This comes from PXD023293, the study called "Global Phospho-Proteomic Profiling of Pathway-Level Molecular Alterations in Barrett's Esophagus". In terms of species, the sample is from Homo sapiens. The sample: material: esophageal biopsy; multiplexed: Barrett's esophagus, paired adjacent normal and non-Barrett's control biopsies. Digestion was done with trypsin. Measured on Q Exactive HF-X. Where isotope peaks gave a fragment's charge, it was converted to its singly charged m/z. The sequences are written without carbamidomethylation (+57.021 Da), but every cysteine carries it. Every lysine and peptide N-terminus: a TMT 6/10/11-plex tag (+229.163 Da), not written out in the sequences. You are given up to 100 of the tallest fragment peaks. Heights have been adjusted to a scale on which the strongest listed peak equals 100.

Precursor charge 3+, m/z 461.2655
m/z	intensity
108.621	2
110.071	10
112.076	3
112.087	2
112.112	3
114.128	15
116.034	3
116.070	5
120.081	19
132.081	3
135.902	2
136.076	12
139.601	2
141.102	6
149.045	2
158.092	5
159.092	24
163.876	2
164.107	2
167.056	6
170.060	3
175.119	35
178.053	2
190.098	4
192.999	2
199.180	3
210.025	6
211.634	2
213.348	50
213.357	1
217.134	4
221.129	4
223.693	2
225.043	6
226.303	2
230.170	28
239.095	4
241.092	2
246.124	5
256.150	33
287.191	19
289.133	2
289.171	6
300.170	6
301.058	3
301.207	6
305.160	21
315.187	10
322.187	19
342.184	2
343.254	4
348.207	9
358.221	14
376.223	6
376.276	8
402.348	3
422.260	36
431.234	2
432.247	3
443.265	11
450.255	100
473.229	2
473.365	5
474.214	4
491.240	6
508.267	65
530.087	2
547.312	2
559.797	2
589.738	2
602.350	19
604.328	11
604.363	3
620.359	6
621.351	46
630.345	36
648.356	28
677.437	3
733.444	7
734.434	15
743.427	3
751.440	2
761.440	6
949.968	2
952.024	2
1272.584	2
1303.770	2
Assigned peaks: {"y1": 175.119, "y2": 322.187, "y3": 508.267, "y4": 621.351, "y5": 734.434, "b1": 287.191, "b2": 450.255, "b3": 547.312, "b4": 648.356, "b5": 761.440, "y1-NH3": 158.092, "y2-NH3": 305.160, "y3-NH3": 491.240, "y3-NH3^2": 246.124, "y4-NH3": 604.328, "b2-H2O": 432.247, "b4-H2O": 630.345, "b5-H2O": 743.427, "a2": 422.260, "a4": 620.359, "a5": 733.444, "LW internal": 300.170, "imm. R-NH3": 112.087, "imm. F": 120.081, "imm. Y": 136.076, "imm. W": 159.092, "whole tag": 230.170}
Candidates, best first:
1) GYPTLLWFR	near certain
PTMs: only the fixed ones | Formula: C66[13C]4H101N14[15N]O14 | Theoretical neutral mass: 1380.7757 Da | Mass error: -0.7 ppm | Bond coverage: 8 of 8 | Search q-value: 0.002 | Protein: Thioredoxin domain-containing protein 5 (TXNDC5, Q8NBS9) | Position in protein: 261-269 | Measured neutral mass: 1380.775 Da | Residues the ladder does not order: none